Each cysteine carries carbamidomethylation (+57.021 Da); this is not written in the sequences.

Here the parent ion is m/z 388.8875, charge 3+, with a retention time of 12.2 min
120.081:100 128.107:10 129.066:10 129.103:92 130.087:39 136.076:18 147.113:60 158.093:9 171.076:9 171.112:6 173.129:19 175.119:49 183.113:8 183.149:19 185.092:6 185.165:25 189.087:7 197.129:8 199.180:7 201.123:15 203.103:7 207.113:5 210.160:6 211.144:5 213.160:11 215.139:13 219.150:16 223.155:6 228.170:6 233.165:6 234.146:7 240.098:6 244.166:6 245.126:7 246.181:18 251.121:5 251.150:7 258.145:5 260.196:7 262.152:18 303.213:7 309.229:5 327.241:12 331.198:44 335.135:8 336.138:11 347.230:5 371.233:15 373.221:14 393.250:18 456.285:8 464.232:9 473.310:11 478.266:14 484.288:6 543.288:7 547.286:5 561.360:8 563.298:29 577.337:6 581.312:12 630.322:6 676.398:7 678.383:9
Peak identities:
imm F 120.081
y(1)-H2O 129.103
y(1) 147.113
y(1)-NH3 130.087
y(2) 246.181
y(3) 393.250
y(5) 581.312
b(3) 327.241
internal-GMF 336.138
y(3) 2+ 197.129
b(4) 456.285
b(2) 228.170
b(2)-H2O 210.160
b(2)-NH3 211.144
b(3)-H2O 309.229
Suggested sequence: KVVEQGMFVK (confident)
Mods: none | Elemental formula: C53H89N13O14S | Share of listed intensity explained: 42% | Neutral mass: 1163.641 Da | Residues the ladder does not order: K1-V2, G6-M7

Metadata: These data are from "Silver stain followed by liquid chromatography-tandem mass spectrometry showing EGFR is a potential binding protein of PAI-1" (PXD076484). The sample under study is from Homo sapiens. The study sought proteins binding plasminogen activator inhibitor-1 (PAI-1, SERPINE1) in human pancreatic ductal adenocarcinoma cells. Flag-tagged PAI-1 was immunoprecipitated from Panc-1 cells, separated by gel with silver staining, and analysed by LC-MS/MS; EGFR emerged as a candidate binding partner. Sample details: strain: Panc-1; material: pancreatic ductal adenocarcinoma cells; treatment: pull-down with bait Flag-PAI-1; extract: anti-Flag immunoprecipitate. The peptides come from proteins digested with trypsin. Note that the data were acquired on Q Exactive Plus with HCD fragmentation.